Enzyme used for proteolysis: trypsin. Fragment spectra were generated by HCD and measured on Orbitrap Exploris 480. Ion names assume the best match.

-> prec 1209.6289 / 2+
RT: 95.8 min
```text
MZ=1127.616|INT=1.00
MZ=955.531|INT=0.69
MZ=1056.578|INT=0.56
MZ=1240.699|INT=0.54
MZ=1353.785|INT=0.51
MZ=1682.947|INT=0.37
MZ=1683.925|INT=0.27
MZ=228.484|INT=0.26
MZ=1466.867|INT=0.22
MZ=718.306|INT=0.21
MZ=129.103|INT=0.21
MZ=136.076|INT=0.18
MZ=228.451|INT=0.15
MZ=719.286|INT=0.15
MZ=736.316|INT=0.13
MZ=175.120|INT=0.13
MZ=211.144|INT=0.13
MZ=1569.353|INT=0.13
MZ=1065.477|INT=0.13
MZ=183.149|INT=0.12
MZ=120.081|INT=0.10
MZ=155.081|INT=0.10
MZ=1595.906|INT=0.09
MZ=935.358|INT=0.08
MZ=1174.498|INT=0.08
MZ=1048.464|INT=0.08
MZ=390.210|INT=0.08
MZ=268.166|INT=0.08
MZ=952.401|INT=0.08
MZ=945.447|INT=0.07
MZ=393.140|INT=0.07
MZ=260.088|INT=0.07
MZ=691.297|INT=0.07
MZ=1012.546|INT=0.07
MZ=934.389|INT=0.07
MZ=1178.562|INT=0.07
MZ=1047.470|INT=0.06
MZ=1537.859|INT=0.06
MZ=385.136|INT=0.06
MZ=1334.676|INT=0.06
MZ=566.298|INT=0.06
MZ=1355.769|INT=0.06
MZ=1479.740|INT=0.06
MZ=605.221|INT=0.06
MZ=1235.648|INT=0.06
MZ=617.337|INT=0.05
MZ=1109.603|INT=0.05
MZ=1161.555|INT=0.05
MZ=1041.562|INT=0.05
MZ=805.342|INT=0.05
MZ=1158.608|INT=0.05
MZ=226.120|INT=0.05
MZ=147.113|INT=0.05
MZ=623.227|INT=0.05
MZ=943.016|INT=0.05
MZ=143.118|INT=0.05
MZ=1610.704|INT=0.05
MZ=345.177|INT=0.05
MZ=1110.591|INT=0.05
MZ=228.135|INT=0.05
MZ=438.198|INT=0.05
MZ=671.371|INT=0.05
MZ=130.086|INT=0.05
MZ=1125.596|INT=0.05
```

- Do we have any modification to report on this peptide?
  No modification to report.

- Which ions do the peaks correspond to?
  136.076 (immonium Y), 175.120 (y_1), 183.149 (internal PL-CO), 211.144 (internal PL), 228.135 (internal NI), 390.210 (y_4), 393.140 (internal YDN), 605.221 (b_5-H2O), 617.337 (y_6), 623.227 (b_5), 718.306 (b_6-H2O), 719.286 (b_6-NH3), 736.316 (b_6), 805.342 (b_7-H2O), 935.358 (b_8-NH3), 955.531 (y_9), 1047.470 (b_9-H2O), 1056.578 (y_10), 1065.477 (b_9), 1109.603 (y_11-H2O), 1110.591 (y_11-NH3), 1127.616 (y_11), 1178.562 (b_10), 1240.699 (y_12), 1353.785 (y_13), 1466.867 (y_14), 1595.906 (y_15), 1682.947 (y_16)

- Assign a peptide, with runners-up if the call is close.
  ETYDNISEILIATPLQQVASGR, 0.99

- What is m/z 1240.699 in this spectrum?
  The signal at m/z 1240.699 corresponds to y_12, namely the last 12 residues (IATPLQQVASGR), charge 1+.

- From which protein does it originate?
  Lysine-specific demethylase 4D (KDM4D, Q6B0I6), residues 61 to 82.

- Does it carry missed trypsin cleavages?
  No site was missed.

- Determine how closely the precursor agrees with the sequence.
  Error in ppm: -0.2 (calculated m/z 1209.6292).